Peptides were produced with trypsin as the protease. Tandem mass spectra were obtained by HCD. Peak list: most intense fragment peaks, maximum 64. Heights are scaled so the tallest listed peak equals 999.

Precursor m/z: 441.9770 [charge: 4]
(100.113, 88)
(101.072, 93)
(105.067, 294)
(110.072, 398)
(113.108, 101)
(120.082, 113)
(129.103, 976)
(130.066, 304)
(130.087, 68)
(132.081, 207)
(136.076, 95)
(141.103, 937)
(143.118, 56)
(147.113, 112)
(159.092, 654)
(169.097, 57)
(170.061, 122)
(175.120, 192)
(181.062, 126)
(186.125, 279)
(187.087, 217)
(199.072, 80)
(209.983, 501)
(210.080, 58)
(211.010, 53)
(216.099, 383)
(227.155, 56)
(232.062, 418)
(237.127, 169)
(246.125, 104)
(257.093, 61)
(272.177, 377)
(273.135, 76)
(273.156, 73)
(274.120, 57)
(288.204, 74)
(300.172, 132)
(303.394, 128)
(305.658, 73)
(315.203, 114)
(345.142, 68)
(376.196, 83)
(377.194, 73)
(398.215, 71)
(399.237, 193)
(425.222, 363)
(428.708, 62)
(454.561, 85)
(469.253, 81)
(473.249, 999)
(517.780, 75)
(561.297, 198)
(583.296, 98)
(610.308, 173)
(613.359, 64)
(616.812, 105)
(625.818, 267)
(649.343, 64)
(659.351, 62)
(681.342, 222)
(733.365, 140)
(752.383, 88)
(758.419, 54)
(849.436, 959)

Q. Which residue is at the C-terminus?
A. Arginine, R.

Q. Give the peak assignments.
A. 175.120: y1, 376.196: y3, 473.249: y4, 237.127: y4++, 610.308: y5, 305.658: y5++, 681.342: y6, 752.383: y7, 849.436: y8, 425.222: y8++, 517.780: y10++, 561.297: y11++, 625.818: y12++, 733.365: y14++, 300.172: b2, 616.812: y12-H2O++, 272.177: a2, 141.103: internal-PA-CO, 169.097: internal-PA, 186.125: internal-GK, 216.099: internal-SQ, 246.125: internal-WS-CO, 273.156: internal-SGK, 274.120: internal-WS, 345.142: internal-SQE, 377.194: internal-PAAH, 101.072: Imm-Q, 110.072: Imm-H, 159.092: Imm-W

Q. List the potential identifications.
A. LWSQESGKPAAHPNSR
Estimated probability: 99%

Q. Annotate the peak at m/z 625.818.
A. The peak at m/z 625.818 is the ion y12++, which here means the last 12 residues (ESGKPAAHPNSR), charge 2+.